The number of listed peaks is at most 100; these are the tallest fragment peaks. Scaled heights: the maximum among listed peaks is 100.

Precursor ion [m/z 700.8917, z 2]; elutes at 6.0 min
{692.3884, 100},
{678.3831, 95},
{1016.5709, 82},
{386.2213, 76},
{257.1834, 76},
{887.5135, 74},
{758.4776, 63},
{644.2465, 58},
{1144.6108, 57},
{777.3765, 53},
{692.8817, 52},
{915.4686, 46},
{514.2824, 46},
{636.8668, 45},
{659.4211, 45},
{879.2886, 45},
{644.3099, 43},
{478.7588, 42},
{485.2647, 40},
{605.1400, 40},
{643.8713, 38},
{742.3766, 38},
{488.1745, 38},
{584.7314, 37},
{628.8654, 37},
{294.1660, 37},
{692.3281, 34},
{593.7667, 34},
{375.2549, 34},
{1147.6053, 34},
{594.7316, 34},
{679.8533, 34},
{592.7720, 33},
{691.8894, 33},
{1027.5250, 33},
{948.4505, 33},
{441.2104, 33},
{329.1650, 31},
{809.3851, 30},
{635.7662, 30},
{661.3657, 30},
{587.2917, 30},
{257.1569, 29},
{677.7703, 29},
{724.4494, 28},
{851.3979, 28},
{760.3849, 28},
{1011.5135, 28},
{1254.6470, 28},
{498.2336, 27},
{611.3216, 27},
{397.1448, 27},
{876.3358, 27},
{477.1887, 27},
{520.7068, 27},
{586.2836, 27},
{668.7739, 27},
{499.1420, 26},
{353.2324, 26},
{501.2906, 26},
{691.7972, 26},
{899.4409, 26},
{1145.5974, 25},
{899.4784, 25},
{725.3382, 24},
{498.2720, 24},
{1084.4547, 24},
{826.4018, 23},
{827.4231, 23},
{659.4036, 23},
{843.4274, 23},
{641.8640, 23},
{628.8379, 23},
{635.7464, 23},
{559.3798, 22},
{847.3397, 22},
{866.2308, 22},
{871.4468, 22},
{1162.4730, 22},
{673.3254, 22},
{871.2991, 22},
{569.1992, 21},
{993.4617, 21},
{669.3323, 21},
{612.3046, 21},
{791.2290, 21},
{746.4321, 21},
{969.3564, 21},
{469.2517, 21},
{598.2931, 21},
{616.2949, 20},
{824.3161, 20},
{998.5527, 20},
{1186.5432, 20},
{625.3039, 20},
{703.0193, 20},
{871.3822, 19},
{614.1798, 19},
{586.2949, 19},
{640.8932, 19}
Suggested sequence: [Carbamidomethyl]-AKEQEVTALVQK - 75%; alternatively something unlisted - 25%
Marked peaks: y6 = 659.4036, y7 = 758.4776, y8 = 887.5135, y10 = 1144.6108, y11^2 = 636.8668, b2 = 257.1569, b6 = 742.3766, b7 = 843.4274, b9 = 1027.5250, b9^2 = 514.2824, b11 = 1254.6470, y9-NH3 = 998.5527, b5-H2O = 625.3039, b6-NH3 = 725.3382, b7-NH3 = 826.4018, parent-H2O^2 = 691.8894, parent-NH3^2 = 692.3884

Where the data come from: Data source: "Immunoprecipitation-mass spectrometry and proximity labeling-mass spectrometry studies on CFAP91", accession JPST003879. Origin (species): Mus musculus. Experimental condition: method: nanoLC-MS/MS, timsTOF Pro. Proteolytic enzyme: trypsin.